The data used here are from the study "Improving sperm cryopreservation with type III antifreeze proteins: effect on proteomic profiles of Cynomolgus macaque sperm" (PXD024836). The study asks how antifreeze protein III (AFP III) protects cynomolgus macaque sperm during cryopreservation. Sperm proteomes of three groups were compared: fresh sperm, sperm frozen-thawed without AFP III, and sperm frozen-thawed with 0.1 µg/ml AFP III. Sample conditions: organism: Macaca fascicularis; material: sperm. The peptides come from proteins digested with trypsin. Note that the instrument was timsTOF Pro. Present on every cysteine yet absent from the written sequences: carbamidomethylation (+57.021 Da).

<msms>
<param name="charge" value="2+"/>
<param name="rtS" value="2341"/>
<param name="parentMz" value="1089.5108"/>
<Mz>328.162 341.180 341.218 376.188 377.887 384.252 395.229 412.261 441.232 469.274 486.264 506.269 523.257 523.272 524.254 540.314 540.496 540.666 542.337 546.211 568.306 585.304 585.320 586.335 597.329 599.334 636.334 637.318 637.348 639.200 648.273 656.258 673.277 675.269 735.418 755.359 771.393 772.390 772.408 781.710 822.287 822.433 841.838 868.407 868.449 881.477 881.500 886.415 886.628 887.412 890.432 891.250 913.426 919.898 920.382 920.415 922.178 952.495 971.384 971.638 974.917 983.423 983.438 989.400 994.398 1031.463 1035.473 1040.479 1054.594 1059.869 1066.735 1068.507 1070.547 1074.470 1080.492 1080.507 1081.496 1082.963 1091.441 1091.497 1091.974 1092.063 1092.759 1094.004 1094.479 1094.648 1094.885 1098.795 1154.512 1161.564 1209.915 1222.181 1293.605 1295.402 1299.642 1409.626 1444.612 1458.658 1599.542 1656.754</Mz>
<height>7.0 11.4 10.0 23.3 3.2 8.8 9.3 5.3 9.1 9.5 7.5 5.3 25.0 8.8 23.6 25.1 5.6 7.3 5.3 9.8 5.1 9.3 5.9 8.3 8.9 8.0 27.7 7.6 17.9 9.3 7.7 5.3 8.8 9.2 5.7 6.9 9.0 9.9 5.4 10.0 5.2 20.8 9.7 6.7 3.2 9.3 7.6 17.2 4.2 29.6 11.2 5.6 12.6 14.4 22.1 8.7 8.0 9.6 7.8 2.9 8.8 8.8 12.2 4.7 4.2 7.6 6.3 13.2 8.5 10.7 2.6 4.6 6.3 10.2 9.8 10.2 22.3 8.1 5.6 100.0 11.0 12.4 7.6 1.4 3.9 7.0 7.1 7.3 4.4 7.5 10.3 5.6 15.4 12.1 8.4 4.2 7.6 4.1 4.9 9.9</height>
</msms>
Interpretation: VLQAQGSSDPEDESVLFSNR
Probability: 99%
Calculated mass: 2177.0237 Da; Cleavages seen: 12 of 19
Assigned peaks: b(3) = 341.22, y(3) = 376.19, b(4)-NH3 = 395.23, b(4) = 412.26, y(4) = 523.26, b(5) = 540.31, b(6) = 597.33, y(5) = 636.33, y(6) = 735.42, b(8) = 771.39, y(7) = 822.43, b(9)-H2O = 868.41, b(9) = 886.42, y(18)-NH3^2+ = 974.92, y(18)^2+ = 983.44, y(19)-NH3^2+ = 1031.46, parent-H2O^2+ = 1080.51